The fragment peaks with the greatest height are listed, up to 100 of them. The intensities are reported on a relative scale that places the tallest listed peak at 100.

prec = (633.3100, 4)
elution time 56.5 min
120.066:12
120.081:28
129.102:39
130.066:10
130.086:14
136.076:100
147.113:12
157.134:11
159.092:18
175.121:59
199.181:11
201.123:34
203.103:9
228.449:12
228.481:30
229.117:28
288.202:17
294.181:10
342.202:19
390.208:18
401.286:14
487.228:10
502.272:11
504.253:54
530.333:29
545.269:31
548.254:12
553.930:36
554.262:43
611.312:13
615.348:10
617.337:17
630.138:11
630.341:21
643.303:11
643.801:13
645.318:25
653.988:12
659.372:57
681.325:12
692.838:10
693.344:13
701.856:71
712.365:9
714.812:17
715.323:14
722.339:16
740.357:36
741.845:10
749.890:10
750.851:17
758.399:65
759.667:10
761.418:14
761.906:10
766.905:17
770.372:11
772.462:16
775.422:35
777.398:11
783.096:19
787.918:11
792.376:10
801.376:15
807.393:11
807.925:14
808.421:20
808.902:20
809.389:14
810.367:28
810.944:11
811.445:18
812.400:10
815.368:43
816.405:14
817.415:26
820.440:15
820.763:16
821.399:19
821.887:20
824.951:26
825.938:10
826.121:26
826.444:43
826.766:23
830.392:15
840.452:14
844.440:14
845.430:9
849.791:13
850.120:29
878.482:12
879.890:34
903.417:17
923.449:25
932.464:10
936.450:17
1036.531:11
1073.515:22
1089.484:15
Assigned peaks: 175.121 y1 +R; 288.202 y2 +L; 401.286 y3 +L; 530.333 y4 +E; 659.372 y5 +E; 772.462 y6 +I; 936.450 b8; 1073.515 b9 +H; 643.303 b11^2+ +PD; 722.339 b13^2+ +AS; 750.851 b14^2+ +G; 815.368 b15^2+ +E; 879.890 b16^2+ +E; 741.845 b14-18^2+; 643.801 b11^2+ iso1
Candidate: HRDEVVAEHPDASGEEIEELLR
Confidence in the match: secure, 99%
Precursor error: +0.5 ppm
Matched intensity: 18%
Bonds covered: 12 of 21
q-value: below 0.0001
Protein: Histone-lysine N-methyltransferase NSD2 (NSD2, O96028)
Protein positions: 467-488
Organism: Homo sapiens
Observed mass: 2529.211 Da
Order taken from the database: H1-E8, P10-D11, A12-S13

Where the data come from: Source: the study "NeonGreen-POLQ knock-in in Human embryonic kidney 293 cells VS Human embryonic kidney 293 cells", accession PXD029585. Source species: Homo sapiens. Sample conditions: strain: HEK-293T; material: nuclear extract; extract: mNeonGreen-Trap immunoprecipitation. The protein sample was treated with trypsin for digestion. Instrument: Orbitrap Exploris 480, HCD.